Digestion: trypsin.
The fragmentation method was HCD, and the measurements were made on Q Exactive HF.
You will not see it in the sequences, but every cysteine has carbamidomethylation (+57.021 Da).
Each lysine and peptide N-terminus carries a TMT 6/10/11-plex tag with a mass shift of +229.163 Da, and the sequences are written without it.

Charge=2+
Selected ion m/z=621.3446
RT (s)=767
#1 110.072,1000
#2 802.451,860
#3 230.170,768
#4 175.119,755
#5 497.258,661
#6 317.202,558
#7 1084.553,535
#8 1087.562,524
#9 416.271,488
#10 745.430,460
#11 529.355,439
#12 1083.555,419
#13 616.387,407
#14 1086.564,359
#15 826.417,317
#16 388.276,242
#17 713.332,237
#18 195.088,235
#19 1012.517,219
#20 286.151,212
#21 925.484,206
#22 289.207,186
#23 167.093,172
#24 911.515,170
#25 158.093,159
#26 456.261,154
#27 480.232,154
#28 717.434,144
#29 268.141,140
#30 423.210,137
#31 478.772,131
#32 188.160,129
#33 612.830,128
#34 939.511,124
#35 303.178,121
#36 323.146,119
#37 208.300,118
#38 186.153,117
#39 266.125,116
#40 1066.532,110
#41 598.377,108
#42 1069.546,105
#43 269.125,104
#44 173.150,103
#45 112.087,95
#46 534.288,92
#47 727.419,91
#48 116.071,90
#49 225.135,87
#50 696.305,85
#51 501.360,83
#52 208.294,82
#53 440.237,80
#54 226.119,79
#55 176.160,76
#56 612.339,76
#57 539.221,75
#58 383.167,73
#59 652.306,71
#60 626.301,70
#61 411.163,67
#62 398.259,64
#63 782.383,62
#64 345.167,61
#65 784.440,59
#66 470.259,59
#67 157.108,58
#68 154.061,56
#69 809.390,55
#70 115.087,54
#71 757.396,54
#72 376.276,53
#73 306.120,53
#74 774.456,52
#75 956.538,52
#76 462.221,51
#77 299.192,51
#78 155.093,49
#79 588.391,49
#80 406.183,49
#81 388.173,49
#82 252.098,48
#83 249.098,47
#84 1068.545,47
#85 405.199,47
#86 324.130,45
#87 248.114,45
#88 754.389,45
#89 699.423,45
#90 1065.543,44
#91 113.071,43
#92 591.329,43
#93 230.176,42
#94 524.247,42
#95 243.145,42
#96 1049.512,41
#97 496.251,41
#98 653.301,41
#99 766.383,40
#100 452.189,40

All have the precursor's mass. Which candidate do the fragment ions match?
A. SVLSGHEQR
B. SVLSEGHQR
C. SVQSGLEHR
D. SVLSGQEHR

Pick B, SVLSEGHQR.

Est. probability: 0.99
Peak identities: 175.12 is y1 +R | 303.18 is y2 +Q | 440.24 is y3 +H | 497.26 is y4 +G | 626.30 is y5 +E | 713.33 is y6 +S | 826.42 is y7 +L | 925.48 is y8 +V | 317.20 is b1 +S | 416.27 is b2 +V | 529.36 is b3 +L | 616.39 is b4 +S | 745.43 is b5 +E | 802.45 is b6 +G | 939.51 is b7 +H | 470.26 is b7²⁺ | 534.29 is b8²⁺ +Q | 157.11 is y1-H2O | 158.09 is y1-NH3 | 286.15 is y2-NH3 | 423.21 is y3-NH3 | 480.23 is y4-NH3 | 696.31 is y6-NH3 | 809.39 is y7-NH3 | 405.20 is y7-NH3²⁺ | 398.26 is b2-H2O | 598.38 is b4-H2O | 727.42 is b5-H2O | 784.44 is b6-H2O | 289.21 is a1 | 388.28 is a2 | 501.36 is a3 | 588.39 is a4 | 717.43 is a5 | 774.46 is a6 | 911.52 is a7 | 612.34 is prec-H2O²⁺ | 612.83 is prec-NH3²⁺ | 167.09 is internal GH-CO | 195.09 is internal GH | 266.13 is internal HQ | 306.12 is internal EGH-H2O | 323.15 is internal GHQ | 324.13 is internal EGH | 411.16 is internal SEGH | 452.19 is internal EGHQ | 110.07 is H immonium | 112.09 is R-NH3 immonium | 230.17 is cleaved tag